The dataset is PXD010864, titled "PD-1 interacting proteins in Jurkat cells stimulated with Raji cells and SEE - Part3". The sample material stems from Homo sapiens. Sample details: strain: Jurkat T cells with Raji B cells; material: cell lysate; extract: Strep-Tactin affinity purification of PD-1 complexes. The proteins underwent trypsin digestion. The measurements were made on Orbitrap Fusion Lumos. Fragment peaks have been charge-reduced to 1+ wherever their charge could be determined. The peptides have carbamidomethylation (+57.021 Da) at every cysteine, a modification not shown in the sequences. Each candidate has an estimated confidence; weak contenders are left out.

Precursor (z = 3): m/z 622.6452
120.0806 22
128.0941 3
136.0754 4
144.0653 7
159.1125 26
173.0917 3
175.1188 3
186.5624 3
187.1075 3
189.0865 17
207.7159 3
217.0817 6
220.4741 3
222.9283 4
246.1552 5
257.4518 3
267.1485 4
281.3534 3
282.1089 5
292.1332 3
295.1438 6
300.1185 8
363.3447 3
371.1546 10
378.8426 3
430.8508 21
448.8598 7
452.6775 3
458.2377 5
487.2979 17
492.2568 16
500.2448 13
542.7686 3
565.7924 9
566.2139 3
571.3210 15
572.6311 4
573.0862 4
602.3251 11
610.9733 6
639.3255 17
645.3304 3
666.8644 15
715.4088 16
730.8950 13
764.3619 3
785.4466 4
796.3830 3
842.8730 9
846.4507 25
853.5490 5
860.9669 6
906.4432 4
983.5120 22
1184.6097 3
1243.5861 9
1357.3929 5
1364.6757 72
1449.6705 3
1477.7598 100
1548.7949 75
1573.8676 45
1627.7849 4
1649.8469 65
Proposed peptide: DTTALSFFHMLN[Deamidated]GAALR
Match probability: 0.98
Other candidates: nothing close
Theoretical neutral mass: 1864.9142 Da; Precursor mass error: -0.2 ppm; Cleavages seen: 12 of 16; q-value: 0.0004; Species: Homo sapiens
Peak labels: 1477.7598 = y13, 1548.7949 = y14, 1364.6757 = y12, 1649.8469 = y15, 846.4507 = y8, 120.0806 = imm. F, 983.5120 = y9, 487.2979 = y5, 189.0865 = a2, 639.3255 = y11++, 492.2568 = y9++, 715.4088 = y7, 602.3251 = y6, 371.1546 = b4-H2O, 565.7924 = y10++, 300.1185 = b3-H2O, 295.1438 = internal FF, 217.0817 = b2, 267.1485 = internal FF-CO, 175.1188 = y1, 173.0917 = internal TA